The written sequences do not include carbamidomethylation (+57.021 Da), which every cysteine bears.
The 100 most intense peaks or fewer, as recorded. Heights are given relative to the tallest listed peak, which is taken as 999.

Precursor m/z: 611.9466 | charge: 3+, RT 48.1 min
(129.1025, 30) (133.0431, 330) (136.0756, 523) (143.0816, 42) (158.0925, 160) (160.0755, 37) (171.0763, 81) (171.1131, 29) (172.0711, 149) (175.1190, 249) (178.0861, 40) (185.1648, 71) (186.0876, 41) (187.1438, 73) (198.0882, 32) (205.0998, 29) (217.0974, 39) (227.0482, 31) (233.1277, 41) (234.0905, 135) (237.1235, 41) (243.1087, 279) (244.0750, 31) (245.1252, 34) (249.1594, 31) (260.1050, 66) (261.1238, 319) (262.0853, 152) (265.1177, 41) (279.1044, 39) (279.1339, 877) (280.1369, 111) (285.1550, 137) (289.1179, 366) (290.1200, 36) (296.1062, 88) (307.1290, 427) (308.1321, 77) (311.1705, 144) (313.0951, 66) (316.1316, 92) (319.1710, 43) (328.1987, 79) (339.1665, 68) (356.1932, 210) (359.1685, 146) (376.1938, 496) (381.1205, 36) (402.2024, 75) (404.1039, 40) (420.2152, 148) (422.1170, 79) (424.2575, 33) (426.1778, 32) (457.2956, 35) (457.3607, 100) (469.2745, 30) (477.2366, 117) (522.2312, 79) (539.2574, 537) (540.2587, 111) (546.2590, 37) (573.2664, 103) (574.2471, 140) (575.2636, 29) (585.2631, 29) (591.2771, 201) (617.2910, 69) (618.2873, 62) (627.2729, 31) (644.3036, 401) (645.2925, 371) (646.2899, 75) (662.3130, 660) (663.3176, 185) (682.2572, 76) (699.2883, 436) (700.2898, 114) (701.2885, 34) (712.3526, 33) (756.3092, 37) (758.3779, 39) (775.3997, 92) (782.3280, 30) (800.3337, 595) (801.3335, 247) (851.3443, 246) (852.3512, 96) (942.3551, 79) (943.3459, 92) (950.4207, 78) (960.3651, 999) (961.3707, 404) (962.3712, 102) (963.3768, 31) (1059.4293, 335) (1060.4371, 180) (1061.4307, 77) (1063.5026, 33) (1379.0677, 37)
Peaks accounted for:
  175.1190 y1
  319.1710 y3
  376.1938 y4
  539.2574 y5
  699.2883 y6
  800.3337 y7
  960.3651 y8
  1059.4293 y9
  307.1290 b2
  420.2152 b3
  477.2366 b4
  591.2771 b5
  662.3130 b6
  775.3997 b7
  158.0925 y1-NH3
  245.1252 y2-NH3
  359.1685 y4-NH3
  522.2312 y5-NH3
  261.1238 y5-H2O^2
  682.2572 y6-NH3
  782.3280 y7-H2O
  942.3551 y8-H2O
  943.3459 y8-NH3
  289.1179 b2-H2O
  402.2024 b3-H2O
  573.2664 b5-H2O
  574.2471 b5-NH3
  644.3036 b6-H2O
  645.2925 b6-NH3
  758.3779 b7-NH3
  279.1339 a2
  171.1131 int. LG
  172.0711 int. GN
  186.0876 int. NA
  234.0905 int. CT-CO
  243.1087 int. GNA
  244.0750 int. CT-H2O
  260.1050 int. VC
  262.0853 int. CT
  285.1550 int. LGN
  356.1932 int. LGNA
  381.1205 int. CYG
  404.1039 int. CTC-H2O
  422.1170 int. CTC
  133.0431 Imm-C(cam)
  136.0756 Imm-Y
  280.1369 a2 M+1
  290.1200 b2-H2O M+1
  308.1321 b2 M+1
  540.2587 y5 M+1
  646.2899 b6-NH3 M+1
  663.3176 b6 M+1
  700.2898 y6 M+1
  701.2885 y6 M+2
  801.3335 y7 M+1
  961.3707 y8 M+1
  962.3712 y8 M+2
  963.3768 y8 M+3
  1060.4371 y9 M+1
Ranked matches:
* [Acetyl]-TYLGNALVCTCYGGSR | 99%
Modified residues: acetylation on the N-terminus
Elemental formula: C77H120N22O26S2
Calculated monoisotopic mass: 1832.8186 Da
Share of listed intensity explained: 84%
Bond coverage: 13 of 15
Source protein: Fibronectin (FN1, P02751)
Position in protein: 68-83
Organism: Homo sapiens

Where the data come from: Organism: Homo sapiens. Recorded for this sample: health: Merkel cell carcinoma; material: extracellular vesicles (exosomes) from cell culture; strain: MCC13. Protease used: trypsin. These are HCD spectra.